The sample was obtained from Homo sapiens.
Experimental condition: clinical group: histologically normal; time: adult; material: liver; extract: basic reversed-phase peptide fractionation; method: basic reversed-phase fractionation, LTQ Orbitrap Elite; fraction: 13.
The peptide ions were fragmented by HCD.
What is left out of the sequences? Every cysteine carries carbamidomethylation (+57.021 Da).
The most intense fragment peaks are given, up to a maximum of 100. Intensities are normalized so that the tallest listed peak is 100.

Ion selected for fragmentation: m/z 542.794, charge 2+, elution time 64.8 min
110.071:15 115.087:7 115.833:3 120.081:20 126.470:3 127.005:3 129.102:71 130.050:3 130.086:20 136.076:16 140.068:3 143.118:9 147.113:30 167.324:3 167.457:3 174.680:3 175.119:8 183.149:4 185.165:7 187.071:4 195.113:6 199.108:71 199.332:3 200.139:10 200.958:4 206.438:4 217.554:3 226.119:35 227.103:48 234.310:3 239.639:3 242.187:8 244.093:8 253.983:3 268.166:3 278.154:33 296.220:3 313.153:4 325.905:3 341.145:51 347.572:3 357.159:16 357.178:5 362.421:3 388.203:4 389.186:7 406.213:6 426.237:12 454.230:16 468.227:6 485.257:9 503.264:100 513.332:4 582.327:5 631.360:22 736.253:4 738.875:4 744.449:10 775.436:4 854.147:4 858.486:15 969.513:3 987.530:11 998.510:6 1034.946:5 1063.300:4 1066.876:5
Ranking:
  PENLKPQMK 0.99
Modifications: none
Chemical formula: C47H81N13O14S
Share of listed intensity explained: 74%
Backbone bonds with an ion: 8 of 8
Protein match: Cytoplasmic aconitate hydratase (ACO1, P21399)
Species: Homo sapiens
Neutral mass: 1083.573 Da
Stretches of unproven order: none
Assignments:
y1-H2O	129.102
y1-NH3	130.086
y1	147.113
a2	199.108
int PQ	226.119
b2	227.103
int LK	242.187
int EN	244.093
y2	278.154
a3	313.153
b3	341.145
int PQM	357.159
int ENL	357.178
y3-H2O	388.203
y3-NH3	389.186
y3	406.213
a4	426.237
b4	454.230
y4-H2O	485.257
y4	503.264
b5	582.327
y5	631.360
y6	744.449
y7	858.486
y8-H2O	969.513
y8	987.530